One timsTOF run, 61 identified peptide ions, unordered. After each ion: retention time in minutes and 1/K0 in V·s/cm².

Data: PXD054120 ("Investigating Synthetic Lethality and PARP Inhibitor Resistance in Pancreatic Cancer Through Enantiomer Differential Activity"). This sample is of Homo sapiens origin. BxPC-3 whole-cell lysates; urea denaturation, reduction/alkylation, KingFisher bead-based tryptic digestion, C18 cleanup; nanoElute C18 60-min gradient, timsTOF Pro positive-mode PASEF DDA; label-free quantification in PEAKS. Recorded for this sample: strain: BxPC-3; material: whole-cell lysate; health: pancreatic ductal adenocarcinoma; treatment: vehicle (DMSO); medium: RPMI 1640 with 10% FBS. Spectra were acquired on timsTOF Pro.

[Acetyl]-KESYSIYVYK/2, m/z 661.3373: 26.4 min, 1/K0 0.959
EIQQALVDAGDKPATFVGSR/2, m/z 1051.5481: 33.6 min, 1/K0 1.217
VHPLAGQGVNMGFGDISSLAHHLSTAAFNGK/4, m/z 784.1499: 46.4 min, 1/K0 1.046
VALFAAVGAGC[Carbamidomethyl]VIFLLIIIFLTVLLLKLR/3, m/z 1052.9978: 59.0 min, 1/K0 1.299
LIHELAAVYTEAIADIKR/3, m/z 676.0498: 46.3 min, 1/K0 0.988
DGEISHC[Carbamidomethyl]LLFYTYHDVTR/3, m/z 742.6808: 39.1 min, 1/K0 0.967
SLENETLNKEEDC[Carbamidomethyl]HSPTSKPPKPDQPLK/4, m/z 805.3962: 21.2 min, 1/K0 0.959
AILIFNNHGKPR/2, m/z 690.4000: 21.2 min, 1/K0 1.025
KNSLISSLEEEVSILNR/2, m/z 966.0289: 50.3 min, 1/K0 1.175
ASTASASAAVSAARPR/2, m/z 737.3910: 17.6 min, 1/K0 1.095
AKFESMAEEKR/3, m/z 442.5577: 13.3 min, 1/K0 0.759
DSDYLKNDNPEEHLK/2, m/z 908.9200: 23.5 min, 1/K0 1.100
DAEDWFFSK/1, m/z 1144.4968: 43.4 min, 1/K0 1.256
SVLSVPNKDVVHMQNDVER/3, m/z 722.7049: 28.9 min, 1/K0 0.948
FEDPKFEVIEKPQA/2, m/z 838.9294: 32.1 min, 1/K0 1.069
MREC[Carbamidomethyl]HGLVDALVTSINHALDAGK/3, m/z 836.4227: 48.5 min, 1/K0 1.090
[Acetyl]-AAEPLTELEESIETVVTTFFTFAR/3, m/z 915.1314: 59.1 min, 1/K0 1.143
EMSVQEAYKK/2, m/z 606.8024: 16.5 min, 1/K0 0.921
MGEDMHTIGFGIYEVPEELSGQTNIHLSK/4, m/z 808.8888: 47.4 min, 1/K0 1.028
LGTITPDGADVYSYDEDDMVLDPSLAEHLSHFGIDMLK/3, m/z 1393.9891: 58.0 min, 1/K0 1.185
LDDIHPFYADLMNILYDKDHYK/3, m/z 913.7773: 50.9 min, 1/K0 1.019
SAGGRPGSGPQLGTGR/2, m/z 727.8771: 13.7 min, 1/K0 0.971
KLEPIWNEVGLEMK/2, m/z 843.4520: 42.4 min, 1/K0 1.078
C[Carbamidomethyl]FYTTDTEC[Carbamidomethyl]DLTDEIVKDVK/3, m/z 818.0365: 42.8 min, 1/K0 1.041
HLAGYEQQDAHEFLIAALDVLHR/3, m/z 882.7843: 49.1 min, 1/K0 1.114
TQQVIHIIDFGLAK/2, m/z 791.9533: 41.3 min, 1/K0 1.099
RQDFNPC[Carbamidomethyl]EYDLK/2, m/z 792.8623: 27.0 min, 1/K0 1.034
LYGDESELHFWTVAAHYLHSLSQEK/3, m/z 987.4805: 52.1 min, 1/K0 1.167
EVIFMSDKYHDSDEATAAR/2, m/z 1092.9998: 26.3 min, 1/K0 1.204
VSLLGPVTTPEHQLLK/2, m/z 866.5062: 37.8 min, 1/K0 1.170
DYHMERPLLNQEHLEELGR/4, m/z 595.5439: 31.6 min, 1/K0 0.907
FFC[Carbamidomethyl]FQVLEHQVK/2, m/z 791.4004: 39.6 min, 1/K0 1.101
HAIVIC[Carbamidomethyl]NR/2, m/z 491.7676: 14.0 min, 1/K0 0.814
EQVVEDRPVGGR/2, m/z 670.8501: 15.4 min, 1/K0 0.952
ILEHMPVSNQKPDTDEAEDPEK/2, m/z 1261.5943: 23.9 min, 1/K0 1.236
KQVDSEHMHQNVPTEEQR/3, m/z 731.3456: 13.5 min, 1/K0 0.881
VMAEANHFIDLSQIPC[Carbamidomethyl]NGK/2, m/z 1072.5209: 37.5 min, 1/K0 1.237
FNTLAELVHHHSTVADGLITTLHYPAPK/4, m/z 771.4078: 41.8 min, 1/K0 1.050
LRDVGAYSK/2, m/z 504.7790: 13.4 min, 1/K0 0.853
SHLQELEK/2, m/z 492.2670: 19.4 min, 1/K0 0.829
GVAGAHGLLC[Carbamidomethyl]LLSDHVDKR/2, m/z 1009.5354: 34.7 min, 1/K0 1.283
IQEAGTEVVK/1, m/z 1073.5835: 18.0 min, 1/K0 1.145
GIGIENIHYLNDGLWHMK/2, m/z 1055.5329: 42.3 min, 1/K0 1.249
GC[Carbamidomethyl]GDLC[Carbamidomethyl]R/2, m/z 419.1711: 7.7 min, 1/K0 0.760
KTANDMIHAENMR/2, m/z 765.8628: 17.3 min, 1/K0 1.019
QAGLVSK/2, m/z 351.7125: 9.2 min, 1/K0 0.723
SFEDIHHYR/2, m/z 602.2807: 16.6 min, 1/K0 0.934
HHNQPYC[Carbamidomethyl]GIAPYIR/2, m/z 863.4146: 24.9 min, 1/K0 1.083
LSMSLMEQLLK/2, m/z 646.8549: 50.0 min, 1/K0 0.945
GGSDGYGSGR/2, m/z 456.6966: 10.1 min, 1/K0 0.777
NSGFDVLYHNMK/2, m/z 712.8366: 31.6 min, 1/K0 1.033
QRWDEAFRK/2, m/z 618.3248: 19.3 min, 1/K0 0.923
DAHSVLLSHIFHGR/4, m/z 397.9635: 30.3 min, 1/K0 0.729
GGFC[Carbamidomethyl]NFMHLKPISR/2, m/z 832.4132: 32.8 min, 1/K0 1.102
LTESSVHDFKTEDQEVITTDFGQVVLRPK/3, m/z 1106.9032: 38.9 min, 1/K0 1.298
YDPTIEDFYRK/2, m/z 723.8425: 31.5 min, 1/K0 0.996
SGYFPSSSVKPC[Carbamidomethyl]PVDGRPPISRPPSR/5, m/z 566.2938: 27.0 min, 1/K0 0.908
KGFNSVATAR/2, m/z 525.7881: 13.4 min, 1/K0 0.862
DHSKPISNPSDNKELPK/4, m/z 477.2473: 15.1 min, 1/K0 0.821
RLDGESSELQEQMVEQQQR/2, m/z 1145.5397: 26.6 min, 1/K0 1.201
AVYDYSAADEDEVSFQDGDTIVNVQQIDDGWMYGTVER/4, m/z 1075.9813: 58.7 min, 1/K0 1.176